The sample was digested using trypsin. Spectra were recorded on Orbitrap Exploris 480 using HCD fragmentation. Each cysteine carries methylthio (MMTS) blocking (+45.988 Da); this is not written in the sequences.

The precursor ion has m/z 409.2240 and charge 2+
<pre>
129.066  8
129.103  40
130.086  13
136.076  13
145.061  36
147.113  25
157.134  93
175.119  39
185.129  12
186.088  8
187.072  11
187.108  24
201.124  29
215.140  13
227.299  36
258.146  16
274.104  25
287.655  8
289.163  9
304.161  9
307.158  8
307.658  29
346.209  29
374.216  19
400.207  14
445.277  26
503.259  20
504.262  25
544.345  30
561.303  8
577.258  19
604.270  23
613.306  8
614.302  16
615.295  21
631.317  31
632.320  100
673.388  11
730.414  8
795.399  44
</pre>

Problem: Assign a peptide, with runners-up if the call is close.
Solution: SGEVVAQK - 99%

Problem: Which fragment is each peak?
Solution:
129.103 y1-H2O
130.086 y1-NH3
145.061 b2
147.113 y1
258.146 y2-NH3
274.104 b3
346.209 y3
445.277 y4
544.345 y5
673.388 y6
730.414 y7

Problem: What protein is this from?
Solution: ER membrane protein complex subunit 1 (AT9943_LOCUS18901, A0A7G2FBW7), residues 761 to 768 (not unique: other genes encoding it, 3).

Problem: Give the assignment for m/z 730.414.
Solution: mz=730.414; ion=y7; description=the last 7 residues (GEVVAQK), charge 1+